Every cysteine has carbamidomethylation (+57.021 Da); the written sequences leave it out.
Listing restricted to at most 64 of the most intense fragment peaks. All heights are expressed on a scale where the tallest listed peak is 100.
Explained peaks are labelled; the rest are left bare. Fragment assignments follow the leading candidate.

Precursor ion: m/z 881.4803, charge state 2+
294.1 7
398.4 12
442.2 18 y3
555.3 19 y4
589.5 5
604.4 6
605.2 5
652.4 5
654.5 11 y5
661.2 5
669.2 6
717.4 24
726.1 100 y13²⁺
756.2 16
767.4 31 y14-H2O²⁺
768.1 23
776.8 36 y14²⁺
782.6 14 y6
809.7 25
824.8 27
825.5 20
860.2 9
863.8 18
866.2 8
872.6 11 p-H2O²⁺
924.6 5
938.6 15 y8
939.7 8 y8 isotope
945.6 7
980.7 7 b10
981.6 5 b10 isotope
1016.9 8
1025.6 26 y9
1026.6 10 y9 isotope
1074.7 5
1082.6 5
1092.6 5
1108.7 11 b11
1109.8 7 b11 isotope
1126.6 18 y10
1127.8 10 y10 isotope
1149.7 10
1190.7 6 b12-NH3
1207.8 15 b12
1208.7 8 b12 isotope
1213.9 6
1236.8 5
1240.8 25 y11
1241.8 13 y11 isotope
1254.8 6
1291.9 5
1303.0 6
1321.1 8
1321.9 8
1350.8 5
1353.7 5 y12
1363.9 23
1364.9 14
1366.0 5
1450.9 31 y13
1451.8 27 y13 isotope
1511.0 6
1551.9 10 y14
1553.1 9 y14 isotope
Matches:
1. IPTPLNTSGVQVICMK(+4.03) [99%]
Modified residues: a SILAC label on K16
Precursor error: -0.4 ppm
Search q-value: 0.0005
Taxon: Homo sapiens

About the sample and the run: The origin of the sample is Homo sapiens. Conditions of this sample: strain: Flp-In T-REx 293; material: cells; time: 3 h induction. Proteins were proteolysed with trypsin. Note that the instrument was LTQ Orbitrap Elite. Fragment masses are of low resolution, good to about 0.5 m/z.